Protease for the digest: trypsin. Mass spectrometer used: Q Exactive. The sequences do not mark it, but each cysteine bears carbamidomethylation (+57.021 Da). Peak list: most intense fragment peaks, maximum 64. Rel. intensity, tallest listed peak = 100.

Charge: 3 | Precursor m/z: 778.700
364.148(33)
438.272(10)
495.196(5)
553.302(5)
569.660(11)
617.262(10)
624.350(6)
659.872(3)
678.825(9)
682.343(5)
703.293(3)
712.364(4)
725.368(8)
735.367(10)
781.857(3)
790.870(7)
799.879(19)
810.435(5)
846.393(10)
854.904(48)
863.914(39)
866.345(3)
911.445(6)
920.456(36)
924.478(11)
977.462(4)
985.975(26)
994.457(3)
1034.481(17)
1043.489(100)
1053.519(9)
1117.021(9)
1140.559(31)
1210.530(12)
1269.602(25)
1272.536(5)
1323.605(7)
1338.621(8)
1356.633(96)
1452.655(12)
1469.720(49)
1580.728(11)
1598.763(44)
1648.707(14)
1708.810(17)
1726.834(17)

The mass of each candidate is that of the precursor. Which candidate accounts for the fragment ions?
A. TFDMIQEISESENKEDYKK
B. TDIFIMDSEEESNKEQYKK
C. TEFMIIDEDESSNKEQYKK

Pick A, TFDMIQEISESENKEDYKK. How many b and y ions match? 22 for A, 2 for B and 3 for C.

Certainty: very high, 99%
Marked peaks: 364.148 [b3]; 438.272 [y3]; 495.196 [b4]; 553.302 [y4]; 678.825 [y11(2+)]; 682.343 [y5]; 735.367 [y12(2+)]; 790.870 [y13-18(2+)]; 799.879 [y13(2+)]; 810.435 [y6]; 854.904 [y14-18(2+)]; 863.914 [y14(2+)]; 911.445 [y15-18(2+)]; 920.456 [y15(2+)]; 924.478 [y7]; 977.462 [y16-17(2+)]; 985.975 [y16(2+)]; 1034.481 [y17-18(2+)]; 1043.489 [y17(2+)]; 1053.519 [y8]; 1117.021 [y18(2+)]; 1140.559 [y9]; 1269.602 [y10]; 1338.621 [y11-18]; 1356.633 [y11]; 1469.720 [y12]; 1580.728 [y13-18]; 1598.763 [y13]; 1708.810 [y14-18]; 1726.834 [y14]